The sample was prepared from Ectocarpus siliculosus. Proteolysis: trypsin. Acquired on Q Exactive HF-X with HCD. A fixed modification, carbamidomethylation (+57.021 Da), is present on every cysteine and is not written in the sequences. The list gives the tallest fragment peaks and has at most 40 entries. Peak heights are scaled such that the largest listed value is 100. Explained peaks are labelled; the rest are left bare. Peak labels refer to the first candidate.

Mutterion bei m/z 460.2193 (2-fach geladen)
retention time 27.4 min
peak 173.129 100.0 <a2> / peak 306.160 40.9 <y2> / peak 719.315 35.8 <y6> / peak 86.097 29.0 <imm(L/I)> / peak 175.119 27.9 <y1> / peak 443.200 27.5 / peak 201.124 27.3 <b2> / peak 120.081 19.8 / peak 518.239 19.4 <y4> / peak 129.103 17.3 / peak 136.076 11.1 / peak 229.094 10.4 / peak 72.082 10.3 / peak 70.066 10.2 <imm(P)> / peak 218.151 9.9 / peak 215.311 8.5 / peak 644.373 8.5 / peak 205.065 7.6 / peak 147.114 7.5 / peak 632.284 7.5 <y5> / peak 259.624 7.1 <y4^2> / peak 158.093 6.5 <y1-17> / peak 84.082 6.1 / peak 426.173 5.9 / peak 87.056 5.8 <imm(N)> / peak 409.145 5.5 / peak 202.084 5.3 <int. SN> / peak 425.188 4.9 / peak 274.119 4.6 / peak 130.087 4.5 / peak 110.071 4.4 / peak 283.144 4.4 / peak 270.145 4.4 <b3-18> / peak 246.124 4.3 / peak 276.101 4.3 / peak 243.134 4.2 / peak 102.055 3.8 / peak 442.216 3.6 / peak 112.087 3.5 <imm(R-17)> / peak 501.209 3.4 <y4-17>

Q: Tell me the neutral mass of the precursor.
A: 918.424 Da, the result of (m/z minus 1.00728) times 2.

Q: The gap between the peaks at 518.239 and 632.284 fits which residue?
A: With a residue mass of 114.043, asparagine (N) matches the gap of 114.045.

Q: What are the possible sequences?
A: SLSNPDMR
Probability: 0.99

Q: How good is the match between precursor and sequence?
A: Since the calculated m/z is 460.2187, the error works out to +1.2 ppm.

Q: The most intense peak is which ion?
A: For m/z 173.129, the assignment is a2: the first 2 residues (SL), charge 1+, minus CO.